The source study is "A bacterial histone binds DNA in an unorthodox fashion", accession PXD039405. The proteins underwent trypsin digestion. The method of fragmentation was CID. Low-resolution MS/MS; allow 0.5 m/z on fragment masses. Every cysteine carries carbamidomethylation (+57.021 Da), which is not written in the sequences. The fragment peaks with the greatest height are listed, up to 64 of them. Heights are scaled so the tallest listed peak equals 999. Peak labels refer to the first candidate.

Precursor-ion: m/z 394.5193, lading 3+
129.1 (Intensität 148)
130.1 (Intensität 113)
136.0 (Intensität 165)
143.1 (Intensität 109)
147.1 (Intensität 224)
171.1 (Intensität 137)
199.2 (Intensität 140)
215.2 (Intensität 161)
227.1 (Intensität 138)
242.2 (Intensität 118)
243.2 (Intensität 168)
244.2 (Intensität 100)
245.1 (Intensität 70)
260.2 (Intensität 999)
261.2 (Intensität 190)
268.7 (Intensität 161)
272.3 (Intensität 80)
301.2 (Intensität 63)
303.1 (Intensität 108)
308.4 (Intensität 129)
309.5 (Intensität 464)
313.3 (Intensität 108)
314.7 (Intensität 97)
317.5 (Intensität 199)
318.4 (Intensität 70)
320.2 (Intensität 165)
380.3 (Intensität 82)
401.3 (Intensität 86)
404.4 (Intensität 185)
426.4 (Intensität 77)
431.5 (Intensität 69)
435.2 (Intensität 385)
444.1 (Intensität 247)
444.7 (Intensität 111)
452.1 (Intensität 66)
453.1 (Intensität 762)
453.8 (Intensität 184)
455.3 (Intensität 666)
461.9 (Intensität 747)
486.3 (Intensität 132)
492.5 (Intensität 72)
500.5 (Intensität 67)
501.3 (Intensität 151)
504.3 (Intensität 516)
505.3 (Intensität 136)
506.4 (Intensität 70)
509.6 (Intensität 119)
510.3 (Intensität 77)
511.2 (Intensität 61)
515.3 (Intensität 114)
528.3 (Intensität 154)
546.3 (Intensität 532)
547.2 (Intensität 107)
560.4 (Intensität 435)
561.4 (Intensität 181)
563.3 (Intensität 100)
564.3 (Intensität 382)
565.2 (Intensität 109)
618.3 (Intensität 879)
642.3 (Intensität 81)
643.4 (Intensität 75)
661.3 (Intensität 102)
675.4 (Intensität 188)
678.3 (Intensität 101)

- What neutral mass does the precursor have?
  In daltons, 1180.536, from (m/z − 1.00728) × 3.

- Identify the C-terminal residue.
  Lysine, symbol K.

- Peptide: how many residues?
  9 residues.

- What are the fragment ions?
  147.1 → y1
260.2 → y2
504.3 → y4
618.3 → y5
309.5 → y5(2+)
320.2 → b2
435.2 → b3
564.3 → b4
678.3 → b5
404.4 → b6(2+)
461.9 → b7(2+)
129.1 → y1-H2O
242.2 → y2-H2O
243.2 → y2-NH3
303.1 → b2-NH3
546.3 → b4-H2O
505.3 → y4+i
547.2 → b4-H2O+i
565.2 → b4+i

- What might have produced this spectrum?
  - YRDENEDLK	0.99

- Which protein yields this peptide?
  Uncharacterized protein (B9G79_05855, A0A1Z3N6P9, Bdellovibrio bacteriovorus), residues 203 to 211.

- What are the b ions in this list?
  b2, b3, b4, b5, b6 and b7.

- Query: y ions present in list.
  y1, y2, y4 and y5.